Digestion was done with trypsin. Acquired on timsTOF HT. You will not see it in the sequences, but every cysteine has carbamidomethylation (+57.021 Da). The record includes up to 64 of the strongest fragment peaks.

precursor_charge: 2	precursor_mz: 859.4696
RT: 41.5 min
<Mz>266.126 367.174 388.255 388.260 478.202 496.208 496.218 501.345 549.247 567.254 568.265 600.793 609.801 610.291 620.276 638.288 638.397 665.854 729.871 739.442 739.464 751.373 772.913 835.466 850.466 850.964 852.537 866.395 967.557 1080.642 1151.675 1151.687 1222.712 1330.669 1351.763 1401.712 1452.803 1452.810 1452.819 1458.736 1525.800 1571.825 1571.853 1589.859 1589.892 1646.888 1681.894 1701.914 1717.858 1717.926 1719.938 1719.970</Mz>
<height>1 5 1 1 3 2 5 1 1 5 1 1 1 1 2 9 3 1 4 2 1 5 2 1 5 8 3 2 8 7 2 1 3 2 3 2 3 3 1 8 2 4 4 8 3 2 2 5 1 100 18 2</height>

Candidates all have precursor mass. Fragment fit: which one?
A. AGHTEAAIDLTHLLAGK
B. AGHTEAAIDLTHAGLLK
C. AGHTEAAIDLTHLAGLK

C: AGHTEAAIDLTHLAGLK. Series b and y, matched ions: 23 for A, 22 for B and 26 for C.

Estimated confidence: confident, 99%
Annotated peaks:
  388.255 y4
  501.345 y5
  638.397 y6
  739.442 y7
  852.537 y8
  967.557 y9
  1080.642 y10
  1151.675 y11
  1222.712 y12
  1351.763 y13
  1452.803 y14
  1589.859 y15
  1646.888 y16
  266.126 b3
  367.174 b4
  496.218 b5
  567.254 b6
  638.288 b7
  751.373 b8
  866.395 b9
  1330.669 b13
  665.854 b13²⁺
  1401.712 b14
  1458.736 b15
  729.871 b15²⁺
  1571.825 b16
  1571.853 y15-H2O
  478.202 b5-H2O
  549.247 b6-H2O
  620.276 b7-H2O
  610.291 a7
  850.466 p-H2O²⁺
  850.964 p-NH3²⁺
  1717.926 p